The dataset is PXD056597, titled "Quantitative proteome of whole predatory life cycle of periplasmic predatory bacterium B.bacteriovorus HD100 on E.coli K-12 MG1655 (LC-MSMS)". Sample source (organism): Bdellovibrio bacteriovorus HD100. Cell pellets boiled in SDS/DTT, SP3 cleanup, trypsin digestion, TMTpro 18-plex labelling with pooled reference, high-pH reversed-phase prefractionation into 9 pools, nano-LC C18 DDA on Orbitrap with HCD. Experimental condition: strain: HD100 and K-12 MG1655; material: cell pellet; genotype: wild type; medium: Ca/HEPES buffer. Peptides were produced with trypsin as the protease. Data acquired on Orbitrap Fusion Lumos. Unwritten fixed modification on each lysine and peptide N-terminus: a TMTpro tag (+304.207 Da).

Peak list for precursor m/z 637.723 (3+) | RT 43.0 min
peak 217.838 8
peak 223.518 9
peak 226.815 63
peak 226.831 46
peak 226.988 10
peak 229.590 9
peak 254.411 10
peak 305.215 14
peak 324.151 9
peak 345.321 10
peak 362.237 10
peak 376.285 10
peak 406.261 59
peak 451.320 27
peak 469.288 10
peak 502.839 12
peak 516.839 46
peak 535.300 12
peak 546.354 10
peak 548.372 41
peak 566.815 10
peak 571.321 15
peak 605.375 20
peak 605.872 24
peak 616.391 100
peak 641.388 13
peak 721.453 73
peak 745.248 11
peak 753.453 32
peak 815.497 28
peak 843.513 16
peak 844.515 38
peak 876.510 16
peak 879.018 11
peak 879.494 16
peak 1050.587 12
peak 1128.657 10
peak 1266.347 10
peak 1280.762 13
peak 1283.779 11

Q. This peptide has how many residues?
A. It has 9 residues.

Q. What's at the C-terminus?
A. K = lysine.

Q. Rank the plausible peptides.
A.
- TPPKPSM(ox)PK (confidence 98%)

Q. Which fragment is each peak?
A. 451.32 y1, 548.37 y2, 879.49 y5, 753.45 y8^2, 406.26 b1, 516.84 b4^2, 815.50 y5-64, 721.45 y8-64^2, 616.39 prec-64^3, 305.22 whole tag

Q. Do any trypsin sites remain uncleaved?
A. No, none.

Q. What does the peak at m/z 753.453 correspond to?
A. The peak at m/z 753.453 comes from y8^2, that is, the last 8 residues (PPKPSMPK), charge 2+.

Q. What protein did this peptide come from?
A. Pkn protein (pkn, Q6MIK7), residues 380 to 388.